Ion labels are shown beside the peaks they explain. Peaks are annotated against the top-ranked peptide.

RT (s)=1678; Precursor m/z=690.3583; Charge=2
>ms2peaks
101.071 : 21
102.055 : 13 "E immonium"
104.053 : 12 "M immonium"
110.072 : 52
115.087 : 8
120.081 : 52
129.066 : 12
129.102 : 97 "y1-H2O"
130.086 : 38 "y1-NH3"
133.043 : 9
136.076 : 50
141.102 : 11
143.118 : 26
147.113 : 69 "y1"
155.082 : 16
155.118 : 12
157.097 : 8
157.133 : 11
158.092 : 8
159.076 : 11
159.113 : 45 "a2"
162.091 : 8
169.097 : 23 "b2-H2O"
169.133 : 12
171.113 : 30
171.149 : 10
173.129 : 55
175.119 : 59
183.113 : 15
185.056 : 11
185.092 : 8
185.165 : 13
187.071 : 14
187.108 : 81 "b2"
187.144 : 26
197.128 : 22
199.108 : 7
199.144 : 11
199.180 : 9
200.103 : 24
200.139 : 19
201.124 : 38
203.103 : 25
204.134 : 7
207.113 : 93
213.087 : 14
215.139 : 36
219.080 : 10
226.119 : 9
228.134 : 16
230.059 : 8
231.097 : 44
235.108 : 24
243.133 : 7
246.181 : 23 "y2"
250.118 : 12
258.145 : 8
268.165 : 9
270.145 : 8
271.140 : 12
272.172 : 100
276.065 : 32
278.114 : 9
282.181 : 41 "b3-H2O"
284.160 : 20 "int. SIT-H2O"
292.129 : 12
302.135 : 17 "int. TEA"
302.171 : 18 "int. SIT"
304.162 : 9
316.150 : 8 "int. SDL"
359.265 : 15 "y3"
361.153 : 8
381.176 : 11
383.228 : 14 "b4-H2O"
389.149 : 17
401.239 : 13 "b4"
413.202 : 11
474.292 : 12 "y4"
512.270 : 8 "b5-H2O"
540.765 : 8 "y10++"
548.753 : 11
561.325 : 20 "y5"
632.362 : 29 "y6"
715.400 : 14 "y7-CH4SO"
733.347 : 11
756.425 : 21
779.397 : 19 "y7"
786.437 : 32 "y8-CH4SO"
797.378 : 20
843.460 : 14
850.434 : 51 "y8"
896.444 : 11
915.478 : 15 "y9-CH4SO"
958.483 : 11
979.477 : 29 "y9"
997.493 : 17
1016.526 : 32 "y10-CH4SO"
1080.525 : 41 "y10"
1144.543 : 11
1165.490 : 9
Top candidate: VSITEAM[Oxidation]ASDLVK (prob. 0.99)
Modified residues: oxidation on M7
Formula: C58H102N14O22S
Monoisotopic mass: 1378.7014 Da
Protein match: Phosphoglucomutase (pgm, B6EHM4)
Protein positions: 191-203
Protein's organism: Aliivibrio salmonicida
Precursor neutral mass: 1378.702 Da
Order not shown by the fragments: V1-S2

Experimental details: The sample is from Aliivibrio salmonicida LFI1238. Recorded for this sample: strain: LFI1238; medium: minimal medium with 1% beta-chitin as sole carbon source; time: mid-exponential phase. Proteins were digested with trypsin. Acquired on Q Exactive with HCD.